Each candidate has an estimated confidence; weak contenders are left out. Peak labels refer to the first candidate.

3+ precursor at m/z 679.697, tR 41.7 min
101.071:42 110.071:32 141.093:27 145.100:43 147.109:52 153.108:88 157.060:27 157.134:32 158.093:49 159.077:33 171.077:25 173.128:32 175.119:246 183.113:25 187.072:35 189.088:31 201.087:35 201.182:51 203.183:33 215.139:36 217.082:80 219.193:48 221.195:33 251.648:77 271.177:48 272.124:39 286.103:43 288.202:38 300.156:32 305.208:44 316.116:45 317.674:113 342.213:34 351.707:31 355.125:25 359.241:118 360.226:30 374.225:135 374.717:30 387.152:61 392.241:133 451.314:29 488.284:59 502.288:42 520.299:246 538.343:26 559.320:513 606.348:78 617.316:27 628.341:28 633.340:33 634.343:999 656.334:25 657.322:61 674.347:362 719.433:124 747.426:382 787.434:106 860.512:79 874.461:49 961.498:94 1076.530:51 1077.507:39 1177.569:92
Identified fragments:
175.119	y1 +R
288.202	y2 +I
359.241	y3 +A
488.284	y4 +E
559.320	y5 +A
674.347	y6 +N[+0.9840]
787.434	y7 +L
874.461	y8 +S
961.498	y9 +S
1076.530	y10 +D
1177.569	y11 +T
392.241	b1 +[+304.2054]-S
520.299	b2 +Q
634.343	b3 +N
747.426	b4 +I
860.512	b5 +I
158.093	y1-NH3
271.177	y2-NH3
342.213	y3-NH3
656.334	y6-H2O
657.322	y6-NH3
502.288	b2-H2O
617.316	b3-NH3
606.348	a3
719.433	a4
159.077	int N[+0.9840]A-CO
187.072	int N[+0.9840]A
189.088	int TD-CO
201.087	int AE
215.139	int IT
217.082	int TD
272.124	int AEA
300.156	int LN[+0.9840]A
316.116	int N[+0.9840]AE
387.152	int N[+0.9840]AEA
101.071	Q immonium
First choice: [+304.2054]-SQNIITDSSLN[+0.9840]AEAIR
Assignment confidence: very strong, 99%
PTMs: an iTRAQ 8-plex tag on the N-terminus and deamidation on N11 | Formula: C78[13C]7H145N24[15N]O32 | Theoretical neutral mass: 2036.0693 Da | Matched intensity: 79% | Bond coverage: 15 of 15 | Precursor neutral mass: 2036.069 Da

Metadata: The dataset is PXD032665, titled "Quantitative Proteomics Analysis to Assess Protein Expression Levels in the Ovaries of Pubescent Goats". The sample derives from Capra hircus. Recorded for this sample: strain: Anhui white goat; material: ovary; itraq mix: prepubertal and pubertal ovaries. Peptides were produced with trypsin as the protease. Instrument of acquisition: Q Exactive HF.